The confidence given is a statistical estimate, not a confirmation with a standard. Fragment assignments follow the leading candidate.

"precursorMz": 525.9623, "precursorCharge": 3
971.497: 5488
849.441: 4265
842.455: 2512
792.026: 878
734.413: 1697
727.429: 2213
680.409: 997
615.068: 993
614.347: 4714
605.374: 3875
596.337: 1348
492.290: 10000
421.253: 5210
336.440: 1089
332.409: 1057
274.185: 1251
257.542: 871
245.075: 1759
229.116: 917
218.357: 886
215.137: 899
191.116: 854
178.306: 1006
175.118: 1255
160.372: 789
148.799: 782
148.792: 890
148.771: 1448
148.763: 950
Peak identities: 492.29 y4; 971.50 b8; 421.25 y3; 614.35 b5; 849.44 y7; 605.37 y5; 842.46 b7; 727.43 b6; 245.08 int(DE); 734.41 y6; 596.34 b5-H2O; 175.12 y1; 274.19 y2; 229.12 int(VE)
Rank 1: (cam)-KVESLLDELAFVR (50%); else K(cam)VESLLDELAFVR (10%); else KVE(cam)SLLDELAFVR (5%); else anything else (35%)
The peaks do not settle the modification site.

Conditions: The biological source of the sample is Homo sapiens. Proteolysis: trypsin. The spectra come from Orbitrap Fusion Lumos, and fragmentation was by HCD.